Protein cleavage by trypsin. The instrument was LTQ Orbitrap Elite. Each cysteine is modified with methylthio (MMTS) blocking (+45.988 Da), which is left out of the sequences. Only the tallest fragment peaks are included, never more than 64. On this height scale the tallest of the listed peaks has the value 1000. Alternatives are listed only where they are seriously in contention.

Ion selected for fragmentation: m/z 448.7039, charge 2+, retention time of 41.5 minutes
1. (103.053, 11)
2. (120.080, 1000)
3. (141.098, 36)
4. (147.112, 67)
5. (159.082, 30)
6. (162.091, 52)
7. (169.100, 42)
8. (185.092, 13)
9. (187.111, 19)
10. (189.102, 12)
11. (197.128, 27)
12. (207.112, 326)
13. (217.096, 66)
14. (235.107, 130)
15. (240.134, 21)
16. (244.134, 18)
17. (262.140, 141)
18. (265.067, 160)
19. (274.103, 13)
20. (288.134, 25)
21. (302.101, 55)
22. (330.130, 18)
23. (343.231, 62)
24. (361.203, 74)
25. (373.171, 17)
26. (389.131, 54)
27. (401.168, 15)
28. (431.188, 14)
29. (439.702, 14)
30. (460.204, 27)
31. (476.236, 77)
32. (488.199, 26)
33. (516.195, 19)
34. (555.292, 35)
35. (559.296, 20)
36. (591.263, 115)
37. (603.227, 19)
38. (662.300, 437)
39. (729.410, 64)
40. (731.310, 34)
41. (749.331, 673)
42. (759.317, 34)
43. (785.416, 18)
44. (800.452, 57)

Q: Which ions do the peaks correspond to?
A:
mz,ion
147.112,y(1)+
262.140,y(2)+
476.236,y(4)+
591.263,y(5)+
662.300,y(6)+
749.331,y(7)+
235.107,b(2)+
217.096,b(2)-H2O+
288.134,b(3)-H2O+
207.112,a(2)+
439.702,p-H2O++
274.103,SAD internal
302.101,ADD internal
330.130,DDV internal
389.131,SADD internal
401.168,ADDV internal
120.080,Imm-F

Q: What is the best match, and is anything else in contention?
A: FSADDVDK (99%)

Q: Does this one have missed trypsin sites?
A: No missed sites.

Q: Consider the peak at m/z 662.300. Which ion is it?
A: What appears at m/z 662.300 is y(6)+, namely the last 6 residues (ADDVDK), charge 1+.

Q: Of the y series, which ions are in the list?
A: y1, y2, y4, y5, y6 and y7.

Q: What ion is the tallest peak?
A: At m/z 120.080 the ion is Imm-F, which denotes the immonium ion of phenylalanine.